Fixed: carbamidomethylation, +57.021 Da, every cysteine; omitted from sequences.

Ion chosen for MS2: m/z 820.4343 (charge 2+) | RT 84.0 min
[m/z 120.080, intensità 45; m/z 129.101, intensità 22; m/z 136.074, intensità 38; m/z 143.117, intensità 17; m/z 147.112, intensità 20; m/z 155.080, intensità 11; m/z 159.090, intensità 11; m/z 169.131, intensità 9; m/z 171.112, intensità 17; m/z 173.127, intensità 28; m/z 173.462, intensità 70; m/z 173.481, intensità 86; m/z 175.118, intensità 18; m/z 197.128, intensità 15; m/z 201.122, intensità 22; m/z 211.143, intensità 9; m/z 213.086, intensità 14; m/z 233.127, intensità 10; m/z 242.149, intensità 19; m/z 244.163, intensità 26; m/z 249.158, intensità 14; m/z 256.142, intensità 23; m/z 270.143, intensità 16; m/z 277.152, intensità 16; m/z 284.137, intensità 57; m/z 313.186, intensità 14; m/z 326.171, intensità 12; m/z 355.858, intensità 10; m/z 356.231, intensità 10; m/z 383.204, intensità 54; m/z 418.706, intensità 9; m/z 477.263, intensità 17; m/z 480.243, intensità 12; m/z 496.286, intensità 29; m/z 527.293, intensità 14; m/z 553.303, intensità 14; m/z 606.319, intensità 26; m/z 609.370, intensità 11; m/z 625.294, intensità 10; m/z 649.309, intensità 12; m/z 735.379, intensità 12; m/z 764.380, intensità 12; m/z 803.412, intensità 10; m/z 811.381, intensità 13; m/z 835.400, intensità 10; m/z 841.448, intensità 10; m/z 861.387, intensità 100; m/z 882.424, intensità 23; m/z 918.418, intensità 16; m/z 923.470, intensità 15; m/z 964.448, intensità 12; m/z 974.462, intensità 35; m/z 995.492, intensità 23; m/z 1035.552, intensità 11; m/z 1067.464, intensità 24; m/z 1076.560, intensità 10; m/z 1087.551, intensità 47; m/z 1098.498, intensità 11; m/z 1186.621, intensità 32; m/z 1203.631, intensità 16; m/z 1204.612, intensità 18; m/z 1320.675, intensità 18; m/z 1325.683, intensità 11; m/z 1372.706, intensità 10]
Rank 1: AVPWVILPDGDGSVSK (0.90)
Modifications: none; Calculated mass: 1638.8617 Da; Precursor error: -4.7 ppm; Matched intensity: 34%; Taxon: Labeo rohita; Precursor neutral mass: 1638.854 Da
Annotated peaks: y1-H2O (129.10), a2 (143.12), y1 (147.11), immonium W (159.09), b2 (171.11), int LPD (326.17), int VPW (383.20), y5 (477.26), int PWVI (496.29), b5 (553.30), int PWVIL (609.37), y7 (649.31), y14++ (735.38), y9 (861.39), y10 (974.46), y11 (1087.55), y12 (1186.62), y13 (1372.71)

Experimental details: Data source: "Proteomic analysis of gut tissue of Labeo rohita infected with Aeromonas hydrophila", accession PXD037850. Source organism: Labeo rohita. Proteins were cut into peptides with trypsin. Mass spectrometer Orbitrap Fusion, fragmentation HCD.